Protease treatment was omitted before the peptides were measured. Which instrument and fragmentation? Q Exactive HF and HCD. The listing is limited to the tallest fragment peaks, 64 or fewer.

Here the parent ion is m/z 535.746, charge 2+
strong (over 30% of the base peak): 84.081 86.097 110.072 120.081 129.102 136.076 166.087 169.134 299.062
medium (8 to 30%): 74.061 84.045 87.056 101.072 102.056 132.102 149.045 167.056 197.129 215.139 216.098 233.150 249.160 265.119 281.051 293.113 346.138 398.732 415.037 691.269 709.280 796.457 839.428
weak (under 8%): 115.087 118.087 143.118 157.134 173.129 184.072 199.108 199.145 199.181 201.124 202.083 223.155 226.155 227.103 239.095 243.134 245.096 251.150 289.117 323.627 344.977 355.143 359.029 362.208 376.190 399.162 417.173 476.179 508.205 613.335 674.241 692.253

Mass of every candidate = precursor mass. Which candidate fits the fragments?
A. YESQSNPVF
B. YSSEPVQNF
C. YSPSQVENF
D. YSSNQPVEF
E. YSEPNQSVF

Choice A, YESQSNPVF. Tally of matched b and y ions: 5 for A, 1 for B, 1 for C, 1 for D and 1 for E.

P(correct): 98%
Annotated peaks: 84.045 is immonium E-H2O; 87.056 is immonium N; 101.072 is immonium Q; 102.056 is immonium E; 120.081 is immonium F; 136.076 is immonium Y; 166.087 is y1; 265.119 is a2; 293.113 is b2; 362.208 is y3; 417.173 is int(SQSN); 508.205 is b4; 691.269 is b6-H2O; 692.253 is b6-NH3; 709.280 is b6